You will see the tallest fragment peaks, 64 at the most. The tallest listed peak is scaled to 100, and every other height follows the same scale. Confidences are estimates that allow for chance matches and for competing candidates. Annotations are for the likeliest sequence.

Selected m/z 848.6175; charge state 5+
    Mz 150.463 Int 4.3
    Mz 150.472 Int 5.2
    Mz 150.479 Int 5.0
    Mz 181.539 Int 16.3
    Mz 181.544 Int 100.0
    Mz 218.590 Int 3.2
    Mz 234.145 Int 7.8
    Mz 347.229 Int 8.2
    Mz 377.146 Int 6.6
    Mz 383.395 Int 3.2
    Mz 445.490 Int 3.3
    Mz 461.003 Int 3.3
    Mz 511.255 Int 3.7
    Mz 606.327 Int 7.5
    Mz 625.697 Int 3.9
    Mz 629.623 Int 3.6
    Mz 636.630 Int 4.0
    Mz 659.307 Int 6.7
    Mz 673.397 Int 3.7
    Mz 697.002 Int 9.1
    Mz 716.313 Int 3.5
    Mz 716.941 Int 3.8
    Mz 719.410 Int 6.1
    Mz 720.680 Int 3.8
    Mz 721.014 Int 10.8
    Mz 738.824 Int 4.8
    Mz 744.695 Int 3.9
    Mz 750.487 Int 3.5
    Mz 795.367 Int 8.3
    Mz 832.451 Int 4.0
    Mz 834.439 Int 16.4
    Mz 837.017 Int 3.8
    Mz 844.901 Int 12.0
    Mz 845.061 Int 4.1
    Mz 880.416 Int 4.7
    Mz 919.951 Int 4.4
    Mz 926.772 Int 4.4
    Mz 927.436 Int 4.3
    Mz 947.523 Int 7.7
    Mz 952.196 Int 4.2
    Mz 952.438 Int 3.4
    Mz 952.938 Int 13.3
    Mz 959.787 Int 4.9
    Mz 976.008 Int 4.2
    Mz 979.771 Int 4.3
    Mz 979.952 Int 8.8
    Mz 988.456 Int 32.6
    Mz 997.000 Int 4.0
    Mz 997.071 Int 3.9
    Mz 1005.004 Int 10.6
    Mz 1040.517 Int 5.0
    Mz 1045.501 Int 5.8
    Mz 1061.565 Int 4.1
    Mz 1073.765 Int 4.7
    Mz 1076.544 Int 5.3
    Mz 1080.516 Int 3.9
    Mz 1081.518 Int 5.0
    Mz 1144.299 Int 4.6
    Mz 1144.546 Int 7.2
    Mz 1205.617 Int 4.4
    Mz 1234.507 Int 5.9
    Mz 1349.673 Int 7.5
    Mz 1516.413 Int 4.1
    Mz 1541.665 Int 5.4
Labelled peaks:
  234.145 y2
  347.229 y3
  606.327 y5
  719.410 y6
  834.439 y7
  947.523 y8
  1061.565 y9
  1205.617 y11
  1349.673 y13
  919.951 y17^2
  1005.004 y19^2
  1040.517 y20^2
  1234.507 b10
  738.824 b12^2
  795.367 b13^2
  844.901 b14^2
  952.938 b16^2
  988.456 b17^2
  659.307 b17^3
  697.002 b18^3
  1080.516 b19^2
  720.680 b19^3
  1144.546 b21^2
  979.952 b17-NH3^2
  377.146 int FND
First choice: FRPDMEEEEAKNLVSEAIAAGIFNDLGSGSNIDLC(+57.02)VISK
Confidence: 99%
PTMs: carbamidomethylation on C35 | Monoisotopic mass: 4238.0511 Da | Precursor mass error: -0.0 ppm | Protein's organism: Homo sapiens

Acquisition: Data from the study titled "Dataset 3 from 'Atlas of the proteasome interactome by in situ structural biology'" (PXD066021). The origin of the sample is Homo sapiens. Sample conditions: strain: HCT116; material: cells; genotype: RPN11 biotin-TEV tagged knock-in; treatment: in situ SDA UV crosslinking. The protein sample was treated with trypsin for digestion. Source instrument: Orbitrap Eclipse.